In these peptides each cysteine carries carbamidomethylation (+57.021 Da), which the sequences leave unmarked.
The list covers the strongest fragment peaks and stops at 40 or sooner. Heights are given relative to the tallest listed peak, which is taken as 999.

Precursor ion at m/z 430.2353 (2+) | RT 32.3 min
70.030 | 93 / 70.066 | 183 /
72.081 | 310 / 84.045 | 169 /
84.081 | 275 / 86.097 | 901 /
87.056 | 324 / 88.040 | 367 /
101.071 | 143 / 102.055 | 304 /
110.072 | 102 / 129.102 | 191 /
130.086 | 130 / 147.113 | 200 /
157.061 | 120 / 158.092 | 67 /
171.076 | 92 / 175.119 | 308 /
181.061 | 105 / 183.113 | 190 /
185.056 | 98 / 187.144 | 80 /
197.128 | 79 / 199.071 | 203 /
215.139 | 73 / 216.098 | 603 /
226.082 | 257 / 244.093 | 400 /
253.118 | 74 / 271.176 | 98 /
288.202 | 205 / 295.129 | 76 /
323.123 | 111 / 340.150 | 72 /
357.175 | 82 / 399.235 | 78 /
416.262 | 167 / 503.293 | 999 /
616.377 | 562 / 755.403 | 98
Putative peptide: NELSQLR
Probability: 99%
Elemental formula: C35H62N12O13; Calculated mass: 858.4559 Da; Precursor mass error: +0.1 ppm; Explained intensity: 64%; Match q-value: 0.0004; Precursor neutral mass: 858.456 Da; Order taken from the database: N1-E2
Peak assignments:
175.119  y_1 +R
288.202  y_2 +L
416.262  y_3 +Q
503.293  y_4 +S
616.377  y_5 +L
244.093  b_2 +NE
357.175  b_3 +L
158.092  y_1-17
271.176  y_2-17
399.235  y_3-17
226.082  b_2-18
340.150  b_3-17
87.056  a_1
216.098  a_2
84.045  imm(E-18)
86.097  imm(L/I)
101.071  imm(Q)
102.055  imm(E)

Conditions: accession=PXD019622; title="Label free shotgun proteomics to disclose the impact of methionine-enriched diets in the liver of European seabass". The sample under study is from Dicentrarchus labrax. Recorded for this sample: material: liver; time: 85 days of feeding. The proteins were cleaved with trypsin. MS instrument: Q Exactive.